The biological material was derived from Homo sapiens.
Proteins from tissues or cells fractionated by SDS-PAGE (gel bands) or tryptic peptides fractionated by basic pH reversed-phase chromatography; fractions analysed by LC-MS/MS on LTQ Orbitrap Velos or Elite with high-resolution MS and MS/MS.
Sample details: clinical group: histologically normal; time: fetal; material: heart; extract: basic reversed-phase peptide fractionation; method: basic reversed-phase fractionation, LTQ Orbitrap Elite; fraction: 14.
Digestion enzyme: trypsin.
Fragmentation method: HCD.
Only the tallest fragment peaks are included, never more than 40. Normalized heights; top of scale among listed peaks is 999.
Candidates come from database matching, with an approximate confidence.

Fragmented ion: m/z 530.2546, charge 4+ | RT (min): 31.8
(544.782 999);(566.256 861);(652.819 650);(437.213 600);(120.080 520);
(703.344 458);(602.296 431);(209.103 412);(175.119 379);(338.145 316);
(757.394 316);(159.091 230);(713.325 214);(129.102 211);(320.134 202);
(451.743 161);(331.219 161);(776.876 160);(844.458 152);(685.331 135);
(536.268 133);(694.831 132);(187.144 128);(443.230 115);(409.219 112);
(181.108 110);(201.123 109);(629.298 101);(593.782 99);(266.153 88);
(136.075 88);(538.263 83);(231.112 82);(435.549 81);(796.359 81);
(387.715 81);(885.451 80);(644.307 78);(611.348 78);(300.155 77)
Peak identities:
ion	m/z
y1+ +R	175.12
y2+ +R	331.22
y4++ +AE	266.15
y6++ +KD	387.72
y7++ +Q	451.74
y8++ +W	544.78
y9++ +D	602.30
y10++ +T	652.82
y10+++	435.55
y11++ +T	703.34
y12++ +F	776.88
b2+ +HA	209.10
b3+ +E	338.15
b4+ +V	437.21
b5+ +E	566.26
b6+ +F	713.33
y5-NH3+	629.30
y6-NH3+	757.39
y7-NH3+	885.45
y8-NH3++	536.27
y9-NH3++	593.78
y10-NH3++	644.31
y11-NH3++	694.83
b3-H2O+	320.13
b7-H2O+	796.36
a2+	181.11
a4+	409.22
a5+	538.26
a6+	685.33
AEV internal	300.16
Imm-F	120.08
Imm-W	159.09
Top candidate: HAEVEFTTDWQKDAERR
Est. probability: 99%
Modifications: none; Calculated monoisotopic mass: 2116.9926 Da; Precursor mass error: -1.6 ppm; Bond coverage: 13 of 16; Source protein: CCA tRNA nucleotidyltransferase 1, mitochondrial (TRNT1, Q96Q11); Position in protein: 135-151; Taxon: Homo sapiens; Precursor neutral mass: 2116.989 Da